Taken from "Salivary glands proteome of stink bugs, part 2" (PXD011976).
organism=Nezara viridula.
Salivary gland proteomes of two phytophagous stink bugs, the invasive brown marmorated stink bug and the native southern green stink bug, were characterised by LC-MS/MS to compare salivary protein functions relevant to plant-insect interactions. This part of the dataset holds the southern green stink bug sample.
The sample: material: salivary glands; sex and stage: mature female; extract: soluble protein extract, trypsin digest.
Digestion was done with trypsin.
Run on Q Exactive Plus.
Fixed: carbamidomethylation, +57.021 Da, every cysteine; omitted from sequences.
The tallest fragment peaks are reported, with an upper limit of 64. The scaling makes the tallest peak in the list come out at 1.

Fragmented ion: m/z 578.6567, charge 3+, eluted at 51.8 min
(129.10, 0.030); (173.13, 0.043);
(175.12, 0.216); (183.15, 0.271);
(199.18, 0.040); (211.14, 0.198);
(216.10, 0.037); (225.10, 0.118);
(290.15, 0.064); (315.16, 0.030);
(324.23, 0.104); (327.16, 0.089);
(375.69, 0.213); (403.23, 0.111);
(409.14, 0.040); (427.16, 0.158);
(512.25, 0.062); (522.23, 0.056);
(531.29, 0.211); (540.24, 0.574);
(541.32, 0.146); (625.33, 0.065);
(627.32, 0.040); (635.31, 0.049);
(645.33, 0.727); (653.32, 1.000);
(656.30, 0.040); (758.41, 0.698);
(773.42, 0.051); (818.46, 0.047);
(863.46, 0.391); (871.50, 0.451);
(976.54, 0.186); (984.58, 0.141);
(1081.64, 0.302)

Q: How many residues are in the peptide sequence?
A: Length: 15 residues.

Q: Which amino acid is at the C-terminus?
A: Arginine, R.

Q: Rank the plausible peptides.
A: HSSDILPLLINQLDR, near certain

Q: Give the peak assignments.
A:
175.12  y(1)
183.15  LP-CO internal
211.14  LP internal
225.10  b(2)
290.15  y(2)
324.23  ILP internal
327.16  b(6)^2
375.69  b(7)^2
403.23  y(3)
409.14  b(4)-H2O
427.16  b(4)
512.25  a(5)
522.23  b(5)-H2O
531.29  y(4)
540.24  b(5)
541.32  y(9)^2
625.33  a(6)
627.32  y(5)-H2O
635.31  b(6)-H2O
645.33  y(5)
653.32  b(6)
758.41  y(6)
863.46  b(8)
871.50  y(7)
976.54  b(9)
984.58  y(8)
1081.64  y(9)

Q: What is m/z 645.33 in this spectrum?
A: The peak at m/z 645.33 is the ion y(5), which here means the last 5 residues (NQLDR), charge 1+.